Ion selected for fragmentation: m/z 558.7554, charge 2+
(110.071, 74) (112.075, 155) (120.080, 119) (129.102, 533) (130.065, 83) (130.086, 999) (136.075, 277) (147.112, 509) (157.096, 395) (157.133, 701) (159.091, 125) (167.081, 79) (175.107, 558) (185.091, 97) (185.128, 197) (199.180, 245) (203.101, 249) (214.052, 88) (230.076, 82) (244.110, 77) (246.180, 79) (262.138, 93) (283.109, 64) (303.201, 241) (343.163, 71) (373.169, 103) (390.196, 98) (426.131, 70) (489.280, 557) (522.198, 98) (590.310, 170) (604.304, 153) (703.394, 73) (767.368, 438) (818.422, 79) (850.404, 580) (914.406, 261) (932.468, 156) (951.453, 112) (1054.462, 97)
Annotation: 147.11 y1 +K, 246.18 y2 +V, 303.20 y3 +G, 489.28 y4 +W, 604.30 y5 +D, 767.37 y6 +Y, 914.41 y7 +M[+15.9949], 203.10 b2 +TT, 129.10 y1-H2O, 130.09 y1-NH3, 850.40 y7-CH4SO, 951.45 y8-CH4SO, 185.09 b2-H2O, 175.11 a2, 157.10 int GV, 426.13 int M[+15.9949]YD, 522.20 int YDWG, 136.08 immonium Y, 159.09 immonium W
Proposed peptide: TTM[+15.9949]YDWGVK (near certain, 99%)
Explained intensity: 69% | Cleavages seen: 7 of 8 | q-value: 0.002 | Precursor neutral mass: 1115.496 Da | Order not fixed by the main ion series: none

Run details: Protein digestion was performed with trypsin. The spectra were recorded on Q Exactive. Where isotope peaks gave a fragment's charge, it was converted to its singly charged m/z.